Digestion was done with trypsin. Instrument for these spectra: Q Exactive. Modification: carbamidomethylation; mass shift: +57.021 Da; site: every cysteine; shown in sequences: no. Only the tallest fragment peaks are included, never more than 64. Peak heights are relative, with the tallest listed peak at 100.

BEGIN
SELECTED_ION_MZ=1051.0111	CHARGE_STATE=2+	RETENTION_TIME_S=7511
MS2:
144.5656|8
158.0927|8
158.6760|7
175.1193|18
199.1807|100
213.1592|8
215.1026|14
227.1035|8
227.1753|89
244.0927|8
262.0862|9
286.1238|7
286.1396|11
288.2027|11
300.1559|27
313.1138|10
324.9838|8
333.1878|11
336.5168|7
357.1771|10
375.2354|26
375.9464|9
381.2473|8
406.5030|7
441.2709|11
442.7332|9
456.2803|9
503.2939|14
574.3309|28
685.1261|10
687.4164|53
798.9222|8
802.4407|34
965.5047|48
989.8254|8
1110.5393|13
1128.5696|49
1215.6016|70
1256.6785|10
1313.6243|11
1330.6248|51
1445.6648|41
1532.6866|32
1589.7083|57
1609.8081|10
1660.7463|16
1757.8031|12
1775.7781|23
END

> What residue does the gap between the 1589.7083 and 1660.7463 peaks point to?
The two peaks differ by 71.0380; this matches alanine (A), residue mass 71.0371.

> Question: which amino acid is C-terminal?
R = arginine.

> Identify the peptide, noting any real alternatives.
LIVDAGSDN[Deamidated]SYYDLAQSLR 99%

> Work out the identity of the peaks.
175.1193 y1 +R, 288.2027 y2 +L, 375.2354 y3 +S, 503.2939 y4 +Q, 574.3309 y5 +A, 687.4164 y6 +L, 802.4407 y7 +D, 965.5047 y8 +Y, 1128.5696 y9 +Y, 1215.6016 y10 +S, 1330.6248 y11 +N[Deamidated], 1445.6648 y12 +D, 1532.6866 y13 +S, 1589.7083 y14 +G, 1660.7463 y15 +A, 1775.7781 y16 +D, 227.1753 b2 +LI, 441.2709 b4 +VD, 158.0927 y1-NH3, 199.1807 a2, 213.1592 int. IV, 215.1026 int. VD, 244.0927 int. DAG, 286.1396 int. VDA, 300.1559 int. DLA